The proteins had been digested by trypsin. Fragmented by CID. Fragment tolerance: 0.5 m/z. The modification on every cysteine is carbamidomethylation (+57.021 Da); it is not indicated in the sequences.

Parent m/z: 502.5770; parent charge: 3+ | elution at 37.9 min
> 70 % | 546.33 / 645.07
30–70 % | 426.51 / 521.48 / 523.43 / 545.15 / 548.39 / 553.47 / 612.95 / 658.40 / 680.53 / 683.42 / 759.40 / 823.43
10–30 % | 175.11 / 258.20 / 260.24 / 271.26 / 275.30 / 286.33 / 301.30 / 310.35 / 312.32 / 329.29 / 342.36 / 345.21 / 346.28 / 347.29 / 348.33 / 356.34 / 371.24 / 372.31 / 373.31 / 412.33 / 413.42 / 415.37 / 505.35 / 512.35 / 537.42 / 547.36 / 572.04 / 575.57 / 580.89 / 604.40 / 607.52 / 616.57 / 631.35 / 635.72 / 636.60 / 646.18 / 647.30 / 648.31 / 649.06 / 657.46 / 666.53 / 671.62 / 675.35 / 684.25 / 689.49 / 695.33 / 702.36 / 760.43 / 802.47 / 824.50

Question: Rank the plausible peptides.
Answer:
#1 REDFM[Oxidation]QHISAGAK	0.99

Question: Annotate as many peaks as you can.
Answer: y6 546.33; b11^2 645.07; b12^2 680.53; y10^2 553.47; y7 683.42; b4 548.39; b6 823.43; b8^2 537.42; y7^2 342.36; y6 M+1 547.36; b6^2 412.33; y7 M+1 684.25; b9^2 580.89; b5 695.33; b6 M+1 824.50; y3 275.30; y12^2 675.35; b10^2 616.57; a2 or y3-NH3 258.20; b2 286.33

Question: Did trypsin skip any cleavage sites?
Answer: Yes; the enzyme missed 1, after R1.

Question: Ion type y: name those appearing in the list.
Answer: y3, y6, y7, y10 and y12.

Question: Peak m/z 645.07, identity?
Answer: Peak m/z 645.07 -> b11^2: the first 11 residues (REDFMQHISAG), charge 2+.

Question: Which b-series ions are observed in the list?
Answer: b2, b4, b5, b6, b8, b9, b10, b11 and b12.